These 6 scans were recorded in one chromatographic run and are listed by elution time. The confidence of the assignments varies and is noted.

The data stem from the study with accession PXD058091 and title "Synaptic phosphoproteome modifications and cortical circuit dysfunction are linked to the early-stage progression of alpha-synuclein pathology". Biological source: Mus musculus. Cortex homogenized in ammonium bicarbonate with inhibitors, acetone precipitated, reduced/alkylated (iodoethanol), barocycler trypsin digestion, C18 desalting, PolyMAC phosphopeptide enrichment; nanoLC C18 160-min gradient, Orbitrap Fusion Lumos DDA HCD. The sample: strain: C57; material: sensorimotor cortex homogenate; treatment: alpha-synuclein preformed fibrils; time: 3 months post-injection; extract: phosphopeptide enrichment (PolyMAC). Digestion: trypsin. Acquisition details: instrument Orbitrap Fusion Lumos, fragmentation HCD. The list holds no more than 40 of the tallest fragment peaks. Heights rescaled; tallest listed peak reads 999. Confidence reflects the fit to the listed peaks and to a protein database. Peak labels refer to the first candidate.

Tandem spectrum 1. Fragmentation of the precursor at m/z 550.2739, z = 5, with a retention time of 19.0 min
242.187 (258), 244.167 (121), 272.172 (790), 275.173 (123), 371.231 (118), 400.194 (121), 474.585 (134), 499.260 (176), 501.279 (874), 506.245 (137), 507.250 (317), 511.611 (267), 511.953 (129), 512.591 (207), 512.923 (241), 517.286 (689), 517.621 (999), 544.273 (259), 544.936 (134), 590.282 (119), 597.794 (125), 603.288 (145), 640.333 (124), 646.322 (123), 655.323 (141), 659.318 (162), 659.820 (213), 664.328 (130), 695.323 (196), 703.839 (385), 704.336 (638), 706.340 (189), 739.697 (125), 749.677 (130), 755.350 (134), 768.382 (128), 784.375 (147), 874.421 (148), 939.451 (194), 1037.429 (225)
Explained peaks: y2 +QK 275.17; y7 874.42; y8(2+) +H 506.25; y13(2+) 784.38; y19(3+) 755.35; b2 +LK 242.19; b18(3+) 706.34
Interpretation: LKNQSESHKQAEENLHDQVQEQK
Reliability: fairly confident
Elemental formula: C113H183N37O43
Mass error: +2.2 ppm
Intensity explained: 11%
Cleavages seen: 7 of 22
Protein match: Early endosome antigen 1 (Eea1, Q8BL66)
Position in protein: 584-606
Species: Mus musculus

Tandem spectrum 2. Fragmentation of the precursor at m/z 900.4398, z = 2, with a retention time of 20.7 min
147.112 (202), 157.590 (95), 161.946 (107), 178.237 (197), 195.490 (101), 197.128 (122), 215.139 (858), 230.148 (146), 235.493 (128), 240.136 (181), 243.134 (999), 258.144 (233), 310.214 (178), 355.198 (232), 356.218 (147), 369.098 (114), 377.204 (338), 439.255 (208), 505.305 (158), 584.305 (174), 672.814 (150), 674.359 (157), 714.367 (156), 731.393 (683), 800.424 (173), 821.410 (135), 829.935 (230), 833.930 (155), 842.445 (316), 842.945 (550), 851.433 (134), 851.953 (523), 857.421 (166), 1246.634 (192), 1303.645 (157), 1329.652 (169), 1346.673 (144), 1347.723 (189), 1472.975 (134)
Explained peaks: y1 +K 147.11; y3 +TE 377.20; y6 +PEK 731.39; b2 +EL 243.13; b3 +I 356.22; y2-18 258.14; y6-17 714.37; y7-98 800.42; y12-98 1346.67; b4-18 439.26; a2 215.14; internal-TK 230.15; internal-PEK 355.20
Interpretation: ELITTKDTS(+79.97)PEKTEK
Reliability: fairly confident
Elemental formula: C73H127N18O32P
Mass error: +2.7 ppm
Intensity explained: 48%
Cleavages seen: 5 of 14
Protein match: Microtubule-associated protein 2 (Map2, P20357)
Position in protein: 1005-1019
Species: Mus musculus

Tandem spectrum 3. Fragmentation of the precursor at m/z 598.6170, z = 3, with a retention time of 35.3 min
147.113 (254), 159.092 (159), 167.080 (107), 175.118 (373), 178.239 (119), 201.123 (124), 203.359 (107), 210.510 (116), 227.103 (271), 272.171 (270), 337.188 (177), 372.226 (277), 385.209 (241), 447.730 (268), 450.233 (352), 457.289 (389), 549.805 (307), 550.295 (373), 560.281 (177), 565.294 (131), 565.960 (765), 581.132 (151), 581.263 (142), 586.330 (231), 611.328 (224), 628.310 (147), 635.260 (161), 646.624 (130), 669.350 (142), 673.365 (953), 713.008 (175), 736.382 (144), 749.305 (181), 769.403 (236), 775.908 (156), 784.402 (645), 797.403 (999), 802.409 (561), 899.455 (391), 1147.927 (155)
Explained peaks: y1 +R 175.12; y2 +P 272.17; y4 +GK 457.29; y5 +E 586.33; y6 +S 673.37; y6(2+) 337.19; y7 +E 802.41; y8 +P 899.46; y8(2+) 450.23; y7-18 784.40; b7-98 611.33; b8-98 797.40; b9-98(2+) 447.73; precursor-98(3+) 565.96; internal-PE 227.10; imm W 159.09
Interpretation: GAGSRLS(+79.97)WPESEGKPR
Reliability: tentative
Alternatives: GAGS(+79.97)RLSWPESEGKPR (tentative)
Positional isomers that this scan does not fully resolve.
Protein match: Arf-GAP with GTPase, ANK repeat and PH domain-containing protein 2 (Agap2, Q3UHD9)
Position in protein: 205-220
Species: Mus musculus

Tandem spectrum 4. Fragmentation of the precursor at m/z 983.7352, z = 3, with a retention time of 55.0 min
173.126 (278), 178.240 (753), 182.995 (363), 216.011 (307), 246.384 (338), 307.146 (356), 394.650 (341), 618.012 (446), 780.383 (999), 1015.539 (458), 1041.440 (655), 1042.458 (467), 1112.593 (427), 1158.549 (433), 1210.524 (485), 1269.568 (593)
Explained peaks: y7 780.38; b9 1015.54
Interpretation: VRPYIAEGESDTDS(+79.97)DLC(+57.02)T(+79.97)PC(+57.02)GPPPR
Reliability: doubtful
Alternatives: VRPYIAEGES(+79.97)DTDSDLC(+57.02)T(+79.97)PC(+57.02)GPPPR (doubtful); VRPY(+79.97)IAEGESDTDSDLC(+57.02)T(+79.97)PC(+57.02)GPPPR (doubtful); VRPYIAEGESDT(+79.97)DSDLC(+57.02)T(+79.97)PC(+57.02)GPPPR (doubtful)
Positional isomers that this scan does not fully resolve.

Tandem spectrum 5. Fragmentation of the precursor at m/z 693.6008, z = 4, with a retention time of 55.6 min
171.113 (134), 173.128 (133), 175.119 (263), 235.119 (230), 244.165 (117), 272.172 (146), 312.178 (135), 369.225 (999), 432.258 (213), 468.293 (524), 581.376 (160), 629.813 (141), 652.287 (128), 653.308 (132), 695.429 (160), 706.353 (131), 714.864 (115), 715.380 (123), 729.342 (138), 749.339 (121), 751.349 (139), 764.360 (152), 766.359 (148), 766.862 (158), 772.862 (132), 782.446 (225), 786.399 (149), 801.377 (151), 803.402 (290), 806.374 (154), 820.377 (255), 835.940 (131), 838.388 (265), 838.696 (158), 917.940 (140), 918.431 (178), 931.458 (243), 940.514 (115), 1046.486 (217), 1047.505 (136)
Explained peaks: y1 +R 175.12; y2 +P 272.17; y3 +P 369.23; y4 +V 468.29; y5 +I 581.38; y6 +N 695.43; y7 +S 782.45; y9 +SA 940.51; b2 +AV 171.11; b16(2+) 772.86
Interpretation: AVSS(+79.97)PPTSPRPGSAATISSSASNIVPPR
Reliability: tentative
Alternatives: AVSSPPTS(+79.97)PRPGSAATISSSASNIVPPR (doubtful); AVS(+79.97)SPPTSPRPGSAATISSSASNIVPPR (doubtful); AVSSPPTSPRPGS(+79.97)AATISSSASNIVPPR (doubtful)
Positional isomers that this scan does not fully resolve.

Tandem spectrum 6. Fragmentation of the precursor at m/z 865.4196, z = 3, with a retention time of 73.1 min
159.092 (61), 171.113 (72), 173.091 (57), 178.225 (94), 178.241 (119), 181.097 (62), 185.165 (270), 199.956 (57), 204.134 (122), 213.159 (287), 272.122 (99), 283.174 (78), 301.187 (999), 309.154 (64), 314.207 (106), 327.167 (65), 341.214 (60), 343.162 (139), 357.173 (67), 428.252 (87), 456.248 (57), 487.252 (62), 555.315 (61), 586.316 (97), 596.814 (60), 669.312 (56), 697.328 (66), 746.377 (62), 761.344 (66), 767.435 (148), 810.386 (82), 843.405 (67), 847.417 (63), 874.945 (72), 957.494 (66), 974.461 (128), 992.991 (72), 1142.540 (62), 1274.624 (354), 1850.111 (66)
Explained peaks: y2 +GK 204.13; y3 +P 301.19; y6 +GLD 586.32; y9 +SWD 974.46; b2 +VL 213.16; b3 +T 314.21; y3-18 283.17; y18-98(2+) 992.99; a2 185.17; internal-GL 171.11; internal-PTQ-18 309.15; internal-PTQ 327.17; imm W 159.09
Interpretation: VLTPTQVM(+15.99)NRPSS(+79.97)ISWDGLDPGK
Reliability: tentative
Alternatives: VLTPTQVM(+15.99)NRPS(+79.97)SISWDGLDPGK (doubtful); VLTPT(+79.97)QVM(+15.99)NRPSSISWDGLDPGK (doubtful)
Positional isomers that this scan does not fully resolve.
Protein match: Phosphatidylethanolamine-binding protein 1 (Pebp1, P70296)
Position in protein: 40-62
Species: Mus musculus
Probably mixed in: VGDAIPSVEVFEGEPGK (2+), giving b3 272.12; b4 343.16; b5 456.25; y5 487.25; y12 1274.62